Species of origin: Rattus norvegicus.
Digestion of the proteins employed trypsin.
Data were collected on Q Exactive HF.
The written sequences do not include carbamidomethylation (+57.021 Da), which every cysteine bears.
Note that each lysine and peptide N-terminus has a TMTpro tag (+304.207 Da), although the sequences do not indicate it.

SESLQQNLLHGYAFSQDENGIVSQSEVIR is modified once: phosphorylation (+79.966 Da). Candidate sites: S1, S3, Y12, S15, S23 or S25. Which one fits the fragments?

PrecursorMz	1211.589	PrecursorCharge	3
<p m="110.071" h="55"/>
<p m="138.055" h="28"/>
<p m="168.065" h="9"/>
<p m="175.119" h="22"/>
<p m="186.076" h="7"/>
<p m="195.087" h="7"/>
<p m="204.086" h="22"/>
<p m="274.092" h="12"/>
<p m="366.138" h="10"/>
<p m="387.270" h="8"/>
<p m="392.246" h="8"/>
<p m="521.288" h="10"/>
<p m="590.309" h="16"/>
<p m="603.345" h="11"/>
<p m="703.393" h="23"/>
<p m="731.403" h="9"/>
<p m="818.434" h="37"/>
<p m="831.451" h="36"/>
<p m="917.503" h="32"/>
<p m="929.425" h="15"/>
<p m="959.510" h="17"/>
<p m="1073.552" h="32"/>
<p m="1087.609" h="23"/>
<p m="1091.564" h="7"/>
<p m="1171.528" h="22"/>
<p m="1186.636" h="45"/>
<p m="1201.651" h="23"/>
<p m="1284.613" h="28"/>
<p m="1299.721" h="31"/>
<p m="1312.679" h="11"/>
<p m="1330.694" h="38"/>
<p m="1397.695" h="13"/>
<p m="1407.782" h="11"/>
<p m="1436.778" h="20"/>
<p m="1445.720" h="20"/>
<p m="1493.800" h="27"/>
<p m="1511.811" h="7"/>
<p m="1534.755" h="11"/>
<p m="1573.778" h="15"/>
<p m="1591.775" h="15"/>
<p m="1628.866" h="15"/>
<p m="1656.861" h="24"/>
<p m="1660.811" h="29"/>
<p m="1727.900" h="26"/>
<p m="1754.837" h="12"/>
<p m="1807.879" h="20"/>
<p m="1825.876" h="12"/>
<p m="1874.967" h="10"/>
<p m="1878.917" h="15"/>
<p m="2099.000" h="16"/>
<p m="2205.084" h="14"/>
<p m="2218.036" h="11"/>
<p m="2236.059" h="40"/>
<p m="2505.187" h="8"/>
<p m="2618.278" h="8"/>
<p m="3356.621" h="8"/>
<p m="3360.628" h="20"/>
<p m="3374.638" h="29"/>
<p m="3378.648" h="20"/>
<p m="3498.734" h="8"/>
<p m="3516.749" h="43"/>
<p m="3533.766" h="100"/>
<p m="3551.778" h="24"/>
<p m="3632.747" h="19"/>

Placement on S3 fits b(1) at 392.246 and b(2) at 521.288; placement on S1 does not. Take b(7) at 1171.528, b(8) at 1284.613 and y(20) at 2236.059: this evidence fits S3 and not Y12. Checked against b(8) at 1284.613, y(15) at 1660.811 and y(20) at 2236.059: S3 fits, no fit for S15. The site of modification is S3; the peptide is SES[+79.9663]LQQNLLHGYAFSQDENGIVSQSEVIR.

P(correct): 99%
Matched peaks: 110.071 (H immonium), 175.119 (y(1)), 195.087 (HG internal), 387.270 (y(3)), 392.246 (b(1)), 521.288 (b(2)), 590.309 (b(3)-H3PO4), 603.345 (y(5)), 703.393 (b(4)-H3PO4), 731.403 (y(6)), 818.434 (y(7)), 831.451 (b(5)-H3PO4), 917.503 (y(8)), 929.425 (b(5)), 959.510 (b(6)-H3PO4), 1073.552 (b(7)-H3PO4), 1087.609 (y(10)), 1171.528 (b(7)), 1186.636 (b(8)-H3PO4), 1201.651 (y(11)), 1284.613 (b(8)), 1299.721 (b(9)-H3PO4), 1312.679 (y(12)-H2O), 1330.694 (y(12)), 1397.695 (b(9)), 1436.778 (b(10)-H3PO4), 1445.720 (y(13)), 1493.800 (b(11)-H3PO4), 1534.755 (b(10)), 1573.778 (y(14)), 1591.775 (b(11)), 1656.861 (b(12)-H3PO4), 1660.811 (y(15)), 1727.900 (b(13)-H3PO4), 1754.837 (b(12)), 1807.879 (y(16)), 1825.876 (b(13)), 1874.967 (b(14)-H3PO4), 1878.917 (y(17)), 2099.000 (y(19)), 2205.084 (b(17)-H3PO4), 2218.036 (y(20)-H2O), 2236.059 (y(20)), 2505.187 (b(20)-H3PO4), 2618.278 (b(21)-H3PO4), 3632.747 (precursor)